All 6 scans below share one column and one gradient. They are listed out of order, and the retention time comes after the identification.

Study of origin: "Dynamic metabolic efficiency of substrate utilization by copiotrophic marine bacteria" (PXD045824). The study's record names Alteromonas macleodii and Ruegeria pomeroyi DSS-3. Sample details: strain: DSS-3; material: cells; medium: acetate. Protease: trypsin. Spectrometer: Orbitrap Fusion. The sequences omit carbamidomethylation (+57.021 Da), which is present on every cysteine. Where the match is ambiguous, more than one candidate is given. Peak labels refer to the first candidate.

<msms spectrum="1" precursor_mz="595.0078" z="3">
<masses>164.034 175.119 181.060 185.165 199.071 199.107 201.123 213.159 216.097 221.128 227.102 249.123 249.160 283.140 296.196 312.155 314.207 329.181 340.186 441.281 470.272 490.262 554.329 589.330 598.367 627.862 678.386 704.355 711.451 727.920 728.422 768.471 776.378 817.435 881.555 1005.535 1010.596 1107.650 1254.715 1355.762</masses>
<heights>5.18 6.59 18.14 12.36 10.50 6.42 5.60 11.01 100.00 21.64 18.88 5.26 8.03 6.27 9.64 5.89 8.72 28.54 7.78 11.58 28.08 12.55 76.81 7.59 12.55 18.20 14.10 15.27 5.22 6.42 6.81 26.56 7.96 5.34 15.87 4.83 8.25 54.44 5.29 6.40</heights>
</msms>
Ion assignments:
y1 175.119
int(LV-CO) 185.165
b2-NH3 199.071
int(PT) 199.107
int(VT) 201.123
int(LV) 213.159
b2 216.097
int(TF-CO) 221.128
int(PE) 227.102
int(TF) 249.123
int(LVT-H2O) 296.196
b3-NH3 312.155
int(LVT) 314.207
b3 329.181
int(PEL) 340.186
y8²⁺ 441.281
y4 470.272
y10²⁺ 554.329
parent-NH3³⁺ 589.330
y5 598.367
y11²⁺ 627.862
y12²⁺ 678.386
y6 711.451
y13²⁺ 727.920
y13²⁺ M+1 728.422
y7 768.471
y8 881.555
y9 1010.596
y10 1107.650
y11 1254.715
y12 1355.762
Assignment: SQLVTFPELGLKPTPR
Est. probability: 99%
Other candidates: n/a
Eluted at 100.5 min

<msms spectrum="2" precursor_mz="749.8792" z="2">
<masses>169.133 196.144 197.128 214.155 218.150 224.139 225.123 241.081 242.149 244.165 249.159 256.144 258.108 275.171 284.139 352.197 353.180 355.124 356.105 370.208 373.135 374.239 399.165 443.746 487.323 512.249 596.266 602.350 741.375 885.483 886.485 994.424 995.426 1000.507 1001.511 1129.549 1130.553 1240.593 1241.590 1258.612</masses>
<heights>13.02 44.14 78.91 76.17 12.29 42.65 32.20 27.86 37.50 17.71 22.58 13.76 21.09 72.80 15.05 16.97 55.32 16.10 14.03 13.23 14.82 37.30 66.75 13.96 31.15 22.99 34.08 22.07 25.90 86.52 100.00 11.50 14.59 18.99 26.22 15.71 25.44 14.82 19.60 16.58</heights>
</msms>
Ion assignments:
a2 214.155
y2 218.150
b2-H2O 224.139
b2-NH3 225.123
b2 242.149
int(PW-CO) 256.144
int(QE) 258.108
y3 275.171
int(PW) 284.139
b3-H2O 352.197
b3-NH3 353.180
int(QED-H2O) 355.124
b3 370.208
int(QED) 373.135
y4 374.239
int(DPW) 399.165
y5 487.323
int(PWDL) 512.249
b5-H2O 596.266
y6 602.350
y8 885.483
b8-H2O 994.424
y9 1000.507
y10 1129.549
y11-NH3 1240.593
y11-NH3 M+1 1241.590
Assignment: QLQEDPWDLVGAK
Est. probability: 99%
Other candidates: n/a
Eluted at 102.8 min

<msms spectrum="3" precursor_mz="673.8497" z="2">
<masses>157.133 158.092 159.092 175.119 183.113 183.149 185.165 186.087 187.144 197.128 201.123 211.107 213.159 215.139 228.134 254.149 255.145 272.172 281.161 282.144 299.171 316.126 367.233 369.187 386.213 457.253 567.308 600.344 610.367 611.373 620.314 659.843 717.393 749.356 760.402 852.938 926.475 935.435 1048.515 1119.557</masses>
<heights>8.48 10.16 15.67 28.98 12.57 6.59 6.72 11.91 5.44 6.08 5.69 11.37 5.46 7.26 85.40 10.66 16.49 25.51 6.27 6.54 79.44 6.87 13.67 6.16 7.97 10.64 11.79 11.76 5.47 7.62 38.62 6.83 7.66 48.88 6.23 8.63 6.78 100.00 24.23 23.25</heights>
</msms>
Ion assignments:
y1-NH3 158.092
imm W 159.092
y1 175.119
int(NA) 186.087
b2-NH3 211.107
b2 228.134
y2-NH3 255.145
y2 272.172
b3-H2O 281.161
b3-NH3 282.144
b3 299.171
int(WE) 316.126
y3-NH3 369.187
y3 386.213
y4 457.253
y5 620.314
y6 749.356
y7 935.435
y8 1048.515
y9 1119.557
Assignment: LNALWEYANPR
Est. probability: 90%
Other candidates: n/a
Eluted at 94.9 min

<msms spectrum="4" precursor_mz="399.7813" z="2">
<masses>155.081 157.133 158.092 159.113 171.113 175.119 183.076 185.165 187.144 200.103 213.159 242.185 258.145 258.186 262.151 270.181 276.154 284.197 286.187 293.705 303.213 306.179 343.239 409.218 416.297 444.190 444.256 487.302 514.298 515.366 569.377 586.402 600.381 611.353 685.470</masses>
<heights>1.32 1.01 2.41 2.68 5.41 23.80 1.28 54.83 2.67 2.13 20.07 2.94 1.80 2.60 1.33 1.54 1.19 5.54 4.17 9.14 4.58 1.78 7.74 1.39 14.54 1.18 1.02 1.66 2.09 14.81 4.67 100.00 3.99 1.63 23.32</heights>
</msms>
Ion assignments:
y1-NH3 158.092
int(VA) 171.113
y1 175.119
a2 185.165
b2 213.159
int(LK) 242.185
y4²⁺ 258.186
int(VAV) 270.181
b3 284.197
y2-NH3 286.187
y5²⁺ 293.705
y2 303.213
y6²⁺ 343.239
y3 416.297
y4 515.366
y5-NH3 569.377
y5 586.402
y6 685.470
Assignment: IVAVLKR
Est. probability: 99%
Other candidates: n/a
Eluted at 43.6 min

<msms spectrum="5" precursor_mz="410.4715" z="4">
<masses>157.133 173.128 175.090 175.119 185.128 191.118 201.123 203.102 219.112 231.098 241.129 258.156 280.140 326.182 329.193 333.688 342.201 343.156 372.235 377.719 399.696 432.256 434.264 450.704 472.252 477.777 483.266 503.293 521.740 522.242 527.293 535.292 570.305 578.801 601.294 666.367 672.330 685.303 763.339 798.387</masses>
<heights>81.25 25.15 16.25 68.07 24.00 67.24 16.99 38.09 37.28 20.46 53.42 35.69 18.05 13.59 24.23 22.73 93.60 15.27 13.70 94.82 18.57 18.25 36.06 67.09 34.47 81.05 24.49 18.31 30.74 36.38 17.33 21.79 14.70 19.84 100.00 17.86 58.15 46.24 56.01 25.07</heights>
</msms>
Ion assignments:
y1 175.119
b2-NH3 241.129
b2 258.156
y3 329.193
y6-NH3²⁺ 333.688
y6²⁺ 342.201
y7²⁺ 377.719
y8²⁺ 434.264
y9²⁺ 477.777
b4 483.266
y10²⁺ 535.292
b5 570.305
y11²⁺ 578.801
y6-NH3 666.367
Assignment: TRPQSDSLAPTRPGR
Est. probability: 99%
Other candidates: n/a
Eluted at 37.3 min

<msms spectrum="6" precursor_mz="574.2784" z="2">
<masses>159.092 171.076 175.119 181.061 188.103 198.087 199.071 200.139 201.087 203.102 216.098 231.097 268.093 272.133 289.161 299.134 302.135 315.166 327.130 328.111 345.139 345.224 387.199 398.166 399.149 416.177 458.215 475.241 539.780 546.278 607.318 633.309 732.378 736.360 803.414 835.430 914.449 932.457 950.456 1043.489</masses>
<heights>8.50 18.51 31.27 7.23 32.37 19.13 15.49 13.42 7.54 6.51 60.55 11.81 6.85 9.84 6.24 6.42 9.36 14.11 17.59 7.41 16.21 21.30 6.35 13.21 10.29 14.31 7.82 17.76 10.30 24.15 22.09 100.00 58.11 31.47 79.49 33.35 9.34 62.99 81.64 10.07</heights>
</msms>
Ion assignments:
imm W 159.092
y1 175.119
a2 188.103
b2-H2O 198.087
b2-NH3 199.071
int(EA) 201.087
int(TE-CO) 203.102
b2 216.098
int(TE) 231.097
y2-NH3 272.133
y2 289.161
int(TEA) 302.135
b3-H2O 327.130
b3-NH3 328.111
b3 345.139
b4-H2O 398.166
b4-NH3 399.149
b4 416.177
y3-NH3 458.215
y3 475.241
y4 546.278
y5 633.309
y6 732.378
y7 803.414
y8-H2O 914.449
y8 932.457
Assignment: NTEAVSAWNR
Est. probability: 99%
Other candidates: n/a
Eluted at 54.2 min